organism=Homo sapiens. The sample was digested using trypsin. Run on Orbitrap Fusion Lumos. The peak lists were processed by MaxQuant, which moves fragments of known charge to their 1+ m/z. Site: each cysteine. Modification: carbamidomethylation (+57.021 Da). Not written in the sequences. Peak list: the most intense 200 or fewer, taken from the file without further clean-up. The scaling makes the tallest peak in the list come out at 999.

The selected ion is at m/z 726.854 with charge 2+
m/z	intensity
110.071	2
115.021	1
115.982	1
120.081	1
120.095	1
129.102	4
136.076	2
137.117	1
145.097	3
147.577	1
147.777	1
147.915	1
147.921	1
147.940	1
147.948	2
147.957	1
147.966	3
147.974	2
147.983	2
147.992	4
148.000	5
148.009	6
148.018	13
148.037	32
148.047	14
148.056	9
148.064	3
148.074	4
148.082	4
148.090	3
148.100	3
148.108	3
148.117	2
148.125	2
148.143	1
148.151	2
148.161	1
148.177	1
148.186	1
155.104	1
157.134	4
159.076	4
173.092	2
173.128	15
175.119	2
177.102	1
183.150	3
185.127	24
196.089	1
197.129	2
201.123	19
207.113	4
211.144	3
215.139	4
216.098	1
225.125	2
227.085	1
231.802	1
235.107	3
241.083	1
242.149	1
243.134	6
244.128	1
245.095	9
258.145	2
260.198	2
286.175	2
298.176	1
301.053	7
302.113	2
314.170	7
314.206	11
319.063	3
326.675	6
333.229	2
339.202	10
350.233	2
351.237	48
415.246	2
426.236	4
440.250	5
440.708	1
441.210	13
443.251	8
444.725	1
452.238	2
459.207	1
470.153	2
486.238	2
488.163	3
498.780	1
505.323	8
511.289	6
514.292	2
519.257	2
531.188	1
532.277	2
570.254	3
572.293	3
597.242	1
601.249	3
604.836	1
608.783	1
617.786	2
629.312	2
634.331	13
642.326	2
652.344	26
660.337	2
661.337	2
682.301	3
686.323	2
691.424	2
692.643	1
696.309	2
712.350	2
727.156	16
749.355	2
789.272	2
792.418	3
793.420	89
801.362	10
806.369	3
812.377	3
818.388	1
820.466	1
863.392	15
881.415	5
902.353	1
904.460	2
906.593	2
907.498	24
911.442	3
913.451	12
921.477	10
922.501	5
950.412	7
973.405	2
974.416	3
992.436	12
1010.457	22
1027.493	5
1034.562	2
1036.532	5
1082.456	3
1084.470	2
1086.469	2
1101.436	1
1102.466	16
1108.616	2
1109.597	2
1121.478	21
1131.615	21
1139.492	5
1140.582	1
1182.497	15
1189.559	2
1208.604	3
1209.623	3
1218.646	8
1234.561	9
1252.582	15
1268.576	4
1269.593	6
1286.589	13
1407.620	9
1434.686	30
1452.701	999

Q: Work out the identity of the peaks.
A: {"1452.701": "precursor", "351.237": "y2", "652.344": "y4", "185.127": "y1", "1010.457": "y8", "1121.478": "y9-H2O", "201.123": "b2", "1102.466": "b10", "1252.582": "y10", "173.128": "a2", "634.331": "y4-H2O", "441.210": "y7++", "992.436": "y8-H2O", "314.206": "b3", "801.362": "b8", "1234.561": "y10-H2O", "443.251": "b4", "881.415": "y7", "1139.492": "y9", "1268.576": "b11", "570.254": "y9++", "572.293": "b5", "749.355": "y5-H2O", "629.312": "b6", "617.786": "y10-H2O++", "333.229": "y2-H2O"}

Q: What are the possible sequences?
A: {"SLIEEGGDWDR(+10)R(+10)": "99%"}

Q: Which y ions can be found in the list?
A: y1, y2, y4, y7, y8, y9 and y10.

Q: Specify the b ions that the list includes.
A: b2, b3, b4, b5, b6, b8, b10 and b11.

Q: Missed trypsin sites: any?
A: No missed cleavages.

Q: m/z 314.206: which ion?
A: The annotation at m/z 314.206 is b3, which stands for the first 3 residues (SLI), charge 1+.